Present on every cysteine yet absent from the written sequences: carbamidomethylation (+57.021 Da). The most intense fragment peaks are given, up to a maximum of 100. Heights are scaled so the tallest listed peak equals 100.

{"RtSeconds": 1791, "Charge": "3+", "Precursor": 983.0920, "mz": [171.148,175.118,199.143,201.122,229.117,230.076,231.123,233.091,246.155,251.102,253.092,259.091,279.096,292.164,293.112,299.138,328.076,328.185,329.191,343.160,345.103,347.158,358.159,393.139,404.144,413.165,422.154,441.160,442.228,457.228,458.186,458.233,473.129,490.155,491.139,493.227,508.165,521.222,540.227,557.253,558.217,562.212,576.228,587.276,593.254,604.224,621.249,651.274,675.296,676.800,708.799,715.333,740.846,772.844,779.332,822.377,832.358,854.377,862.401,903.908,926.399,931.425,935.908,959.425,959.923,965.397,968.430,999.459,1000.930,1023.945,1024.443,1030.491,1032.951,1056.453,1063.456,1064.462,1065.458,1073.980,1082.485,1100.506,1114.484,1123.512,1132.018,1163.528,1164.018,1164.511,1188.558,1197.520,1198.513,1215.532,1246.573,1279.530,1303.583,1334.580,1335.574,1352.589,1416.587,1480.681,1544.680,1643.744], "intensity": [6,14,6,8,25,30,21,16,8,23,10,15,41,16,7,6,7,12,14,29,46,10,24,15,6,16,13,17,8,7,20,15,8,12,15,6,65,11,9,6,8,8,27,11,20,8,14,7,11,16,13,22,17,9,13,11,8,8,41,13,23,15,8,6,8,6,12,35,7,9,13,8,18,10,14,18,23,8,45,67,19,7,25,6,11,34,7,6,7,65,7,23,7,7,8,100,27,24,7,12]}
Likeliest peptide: YDNDLVVEEYYKHDTHFQEEM[Oxidation]AR (99%)
Calculated mass: 2946.2767 Da | Mass error: -7.6 ppm | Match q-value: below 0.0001 | Taxon: Flavobacterium johnsoniae | Precursor neutral mass: 2946.254 Da
Assigned peaks:
175.118,y1
246.155,y2
251.102,a2
279.096,b2
328.185,int(DLV)
329.191,y3-CH4SO
343.160,int(NDL)
345.103,int(DND)
358.159,int(VEE)
393.139,b3
404.144,int(EEY-H2O)
422.154,int(EEY)
442.228,int(NDLV)
457.228,int(VVEE)
458.186,int(DNDL)
458.233,y4-CH4SO
490.155,b4-H2O
491.139,b4-NH3
508.165,b4
521.222,int(VEEY)
587.276,y5-CH4SO
593.254,a5
604.224,b5-NH3
621.249,b5
651.274,y5
676.800,y11-CH4SO++
708.799,y11++
715.333,y6-CH4SO
740.846,y12-CH4SO++
772.844,y12++
779.332,y6
822.377,y13-CH4SO++
854.377,y13++
862.401,y7-CH4SO
903.908,y14-CH4SO++
926.399,y7
935.908,y14++
999.459,y8-CH4SO
1063.456,y8
1064.462,y8 iso1
1065.458,y8 iso2
1082.485,y17-CH4SO++
1100.506,y9-CH4SO
1114.484,y17++
1132.018,y18-CH4SO++
1164.018,y18++
1164.511,y9
1215.532,y10-CH4SO
1279.530,y10
1352.589,y11-CH4SO
1416.587,y11
1480.681,y12-CH4SO
1544.680,y12
1643.744,y13-CH4SO

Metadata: Organism(s): Flavobacterium johnsoniae UW101. Conditions of this sample: strain: UW101; material: soluble fraction; extract: SDS-PAGE gel bands, trypsin digest. The peptides come from proteins digested with trypsin. The peptides were measured on Orbitrap Fusion Lumos.